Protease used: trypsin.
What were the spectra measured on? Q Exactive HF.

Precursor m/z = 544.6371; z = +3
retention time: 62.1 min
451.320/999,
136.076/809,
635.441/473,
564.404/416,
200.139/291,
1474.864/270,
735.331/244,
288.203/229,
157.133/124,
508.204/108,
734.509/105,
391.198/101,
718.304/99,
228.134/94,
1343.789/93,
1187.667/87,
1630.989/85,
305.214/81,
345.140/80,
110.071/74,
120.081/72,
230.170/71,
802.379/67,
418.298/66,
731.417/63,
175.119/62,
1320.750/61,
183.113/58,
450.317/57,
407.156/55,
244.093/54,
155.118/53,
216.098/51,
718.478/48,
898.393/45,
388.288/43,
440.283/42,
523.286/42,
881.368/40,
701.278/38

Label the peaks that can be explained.
136.076 imm Y | 200.139 a2 | 216.098 internal-TN | 228.134 b2 | 244.093 internal-NE | 305.214 cleaved tag | 345.140 internal-TNE | 391.198 b3 | 407.156 internal-NEY | 451.320 y1 | 508.204 internal-YTNE | 564.404 y2 | 635.441 y3 | 718.304 b6-NH3 | 734.509 y4 | 735.331 b6 | 881.368 b7-NH3 | 898.393 b7

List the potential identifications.
NLYTNEYVAIK[+304.2071], 99%

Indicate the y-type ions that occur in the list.
y1, y2, y3 and y4.

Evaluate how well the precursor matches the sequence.
The theoretical value, m/z 544.6370, yields a relative error of +0.2 ppm.

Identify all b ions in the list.
b2, b3, b6 and b7.

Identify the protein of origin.
Casein kinase I isoform gamma-1 (Csnk1g1, Q62761), residues 63 to 73; number of other genes with the same peptide: 2.